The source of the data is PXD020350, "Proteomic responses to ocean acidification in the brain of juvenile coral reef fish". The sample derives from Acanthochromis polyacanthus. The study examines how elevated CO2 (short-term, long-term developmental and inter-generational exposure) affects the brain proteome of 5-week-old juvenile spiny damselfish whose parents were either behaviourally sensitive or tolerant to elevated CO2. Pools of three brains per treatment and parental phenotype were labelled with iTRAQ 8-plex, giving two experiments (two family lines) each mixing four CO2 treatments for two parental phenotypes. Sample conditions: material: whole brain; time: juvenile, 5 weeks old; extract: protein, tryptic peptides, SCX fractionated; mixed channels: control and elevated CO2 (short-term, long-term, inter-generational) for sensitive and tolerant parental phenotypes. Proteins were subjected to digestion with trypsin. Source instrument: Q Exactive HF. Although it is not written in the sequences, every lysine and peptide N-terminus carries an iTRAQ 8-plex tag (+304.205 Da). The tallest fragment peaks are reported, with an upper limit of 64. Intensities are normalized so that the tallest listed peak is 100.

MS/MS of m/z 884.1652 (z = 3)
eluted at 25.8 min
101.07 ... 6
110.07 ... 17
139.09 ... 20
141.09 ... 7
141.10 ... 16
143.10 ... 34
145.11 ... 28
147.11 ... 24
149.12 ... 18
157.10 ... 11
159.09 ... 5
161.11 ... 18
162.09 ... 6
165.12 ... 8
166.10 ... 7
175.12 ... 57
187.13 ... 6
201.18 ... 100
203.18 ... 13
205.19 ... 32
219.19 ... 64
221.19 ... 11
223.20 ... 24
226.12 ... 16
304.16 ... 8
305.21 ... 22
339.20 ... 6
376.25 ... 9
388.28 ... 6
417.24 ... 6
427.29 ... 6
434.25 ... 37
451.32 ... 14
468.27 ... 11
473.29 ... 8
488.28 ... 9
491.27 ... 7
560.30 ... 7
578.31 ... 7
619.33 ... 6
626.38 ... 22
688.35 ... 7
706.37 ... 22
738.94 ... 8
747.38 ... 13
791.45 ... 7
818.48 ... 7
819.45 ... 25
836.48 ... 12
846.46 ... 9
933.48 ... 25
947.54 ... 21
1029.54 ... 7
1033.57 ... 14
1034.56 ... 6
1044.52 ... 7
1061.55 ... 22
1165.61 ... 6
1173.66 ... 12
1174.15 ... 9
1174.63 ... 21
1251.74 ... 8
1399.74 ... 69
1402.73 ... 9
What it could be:
1) EGSQLKPQIQSVQMAIER: 99%
Molecular formula: C100[13C]14H196N32[15N]2O35S; Precursor error: +0.2 ppm; Bond coverage: 16 of 17
Labelled peaks:
* 101.07 = Imm-Q
* 175.12 = y1
* 304.16 = y2
* 339.20 = int(PQI)
* 417.24 = y3
* 434.25 = b1
* 488.28 = y4
* 491.27 = b2
* 560.30 = b3-H2O
* 578.31 = b3
* 619.33 = y5
* 626.38 = b6++
* 688.35 = b4-H2O
* 706.37 = b4
* 738.94 = b8++
* 747.38 = y6
* 819.45 = b5
* 846.46 = y7
* 933.48 = y8
* 1044.52 = y9-NH3
* 1061.55 = y9
* 1174.15 = b16++
* 1174.63 = y10
* 1251.74 = b6
* 1399.74 = y12